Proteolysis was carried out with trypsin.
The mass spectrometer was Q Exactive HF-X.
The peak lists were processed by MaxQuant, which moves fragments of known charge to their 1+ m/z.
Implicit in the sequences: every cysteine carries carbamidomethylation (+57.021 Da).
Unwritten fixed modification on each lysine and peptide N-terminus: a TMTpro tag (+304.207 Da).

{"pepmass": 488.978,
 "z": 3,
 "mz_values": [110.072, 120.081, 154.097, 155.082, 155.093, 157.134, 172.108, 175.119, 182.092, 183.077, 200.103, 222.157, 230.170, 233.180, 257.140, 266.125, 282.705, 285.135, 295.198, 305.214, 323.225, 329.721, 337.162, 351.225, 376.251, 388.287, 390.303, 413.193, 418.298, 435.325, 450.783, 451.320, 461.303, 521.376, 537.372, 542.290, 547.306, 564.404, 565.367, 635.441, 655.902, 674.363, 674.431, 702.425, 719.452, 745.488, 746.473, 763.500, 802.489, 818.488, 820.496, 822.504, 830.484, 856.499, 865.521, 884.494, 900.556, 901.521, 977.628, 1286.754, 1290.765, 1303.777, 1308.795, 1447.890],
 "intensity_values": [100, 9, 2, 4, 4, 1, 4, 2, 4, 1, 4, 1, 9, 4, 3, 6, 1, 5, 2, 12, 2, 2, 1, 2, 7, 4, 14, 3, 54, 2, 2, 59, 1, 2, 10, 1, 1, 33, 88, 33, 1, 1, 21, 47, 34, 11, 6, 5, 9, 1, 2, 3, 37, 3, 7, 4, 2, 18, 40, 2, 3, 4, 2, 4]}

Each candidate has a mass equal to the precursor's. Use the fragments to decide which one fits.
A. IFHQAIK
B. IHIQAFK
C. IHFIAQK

Select A (IFHQAIK).

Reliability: 0.99
Peak identities:
110.072 → imm H
120.081 → imm F
172.108 → int. QA-CO
200.103 → int. QA
257.140 → int. FH-CO
266.125 → int. HQ
282.705 → y(2)^2+
285.135 → int. FH
305.214 → intact tag
337.162 → int. HQA
390.303 → a(1)
413.193 → int. FHQ
418.298 → b(1)
450.783 → y(5)^2+
451.320 → y(1)
537.372 → a(2)
564.404 → y(2)
565.367 → b(2)
635.441 → y(3)
674.431 → a(3)
702.425 → b(3)
745.488 → y(4)-H2O
746.473 → y(4)-NH3
763.500 → y(4)
802.489 → a(4)
830.484 → b(4)
884.494 → b(5)-NH3
900.556 → y(5)
901.521 → b(5)